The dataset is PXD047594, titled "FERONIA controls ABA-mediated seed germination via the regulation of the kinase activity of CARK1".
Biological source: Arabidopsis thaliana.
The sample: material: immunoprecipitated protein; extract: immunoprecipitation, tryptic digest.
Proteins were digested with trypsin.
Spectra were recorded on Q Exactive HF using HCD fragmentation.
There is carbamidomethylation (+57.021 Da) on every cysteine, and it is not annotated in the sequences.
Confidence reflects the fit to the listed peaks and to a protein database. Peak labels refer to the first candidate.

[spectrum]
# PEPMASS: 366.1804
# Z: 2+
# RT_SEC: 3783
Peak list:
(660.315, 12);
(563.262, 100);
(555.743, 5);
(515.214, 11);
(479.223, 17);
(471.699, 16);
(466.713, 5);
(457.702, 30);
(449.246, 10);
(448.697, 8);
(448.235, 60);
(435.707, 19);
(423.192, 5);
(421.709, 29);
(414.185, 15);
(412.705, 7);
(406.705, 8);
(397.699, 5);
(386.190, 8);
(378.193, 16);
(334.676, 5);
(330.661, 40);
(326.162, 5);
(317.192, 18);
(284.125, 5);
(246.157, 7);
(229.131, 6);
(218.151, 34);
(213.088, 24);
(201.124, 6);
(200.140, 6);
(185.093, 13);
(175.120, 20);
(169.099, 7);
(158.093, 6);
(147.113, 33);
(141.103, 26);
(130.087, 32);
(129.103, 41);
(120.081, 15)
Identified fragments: a2 (141.103), y1-NH3 (158.093), b2 (169.099), y1 (175.120), int(PD-CO) (185.093), int(PD) (213.088), y2-NH3 (229.131), y2 (246.157), b3 (284.125), y3 (317.192), y6 2+ (330.661), y4 (448.235), y5 (563.262), y6 (660.315)
Proposed sequence: APDMAAR
Estimated probability: 99%
Competing matches: none
Elemental formula: C29H50N10O10S
Bond coverage: 6 of 6
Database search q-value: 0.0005
Observed mass: 730.346 Da
Peptide ends: one end was not made by the enzyme